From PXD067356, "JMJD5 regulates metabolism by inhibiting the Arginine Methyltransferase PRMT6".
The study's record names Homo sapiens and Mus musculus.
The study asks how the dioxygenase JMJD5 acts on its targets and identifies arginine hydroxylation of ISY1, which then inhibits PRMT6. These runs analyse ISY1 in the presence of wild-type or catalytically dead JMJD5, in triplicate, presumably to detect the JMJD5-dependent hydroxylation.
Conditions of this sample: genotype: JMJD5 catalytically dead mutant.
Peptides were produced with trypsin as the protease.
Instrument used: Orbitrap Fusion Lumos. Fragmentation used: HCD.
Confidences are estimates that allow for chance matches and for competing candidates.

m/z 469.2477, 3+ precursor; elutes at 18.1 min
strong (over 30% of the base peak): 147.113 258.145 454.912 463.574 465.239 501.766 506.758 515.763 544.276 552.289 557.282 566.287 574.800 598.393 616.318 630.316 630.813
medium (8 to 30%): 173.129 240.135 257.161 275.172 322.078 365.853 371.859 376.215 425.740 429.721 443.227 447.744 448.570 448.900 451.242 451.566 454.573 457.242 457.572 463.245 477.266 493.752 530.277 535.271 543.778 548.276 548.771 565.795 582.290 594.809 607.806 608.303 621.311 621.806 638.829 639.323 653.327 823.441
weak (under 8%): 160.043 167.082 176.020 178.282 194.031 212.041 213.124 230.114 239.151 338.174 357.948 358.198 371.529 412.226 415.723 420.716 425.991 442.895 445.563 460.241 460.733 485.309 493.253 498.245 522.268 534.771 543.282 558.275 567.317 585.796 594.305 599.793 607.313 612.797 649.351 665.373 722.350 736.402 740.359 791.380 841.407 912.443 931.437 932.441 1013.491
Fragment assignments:
mz,ion
147.11,y1
275.17,y2
477.27,y4
649.35,y6
429.72,b7++
465.24,b8++
515.76,b9++
566.29,b10++
630.32,b11++
257.16,y2-H2O
258.15,y2-NH3
460.24,y4-NH3
594.81,y11-H2O++
582.29,b4-NH3
653.33,b5-NH3
740.36,b6-NH3
841.41,b7-NH3
420.72,b7-H2O++
912.44,b8-NH3
1013.49,b9-NH3
506.76,b9-H2O++
557.28,b10-H2O++
621.31,b11-H2O++
621.81,b11-NH3++
463.25,prec-H2O+++
463.57,prec-NH3+++
230.11,TQ internal
630.81,b11++ M+1
ID: (+43.01)-RRWGASTATTQK
Conf.: 45%
Precursor neutral mass: 1404.721 Da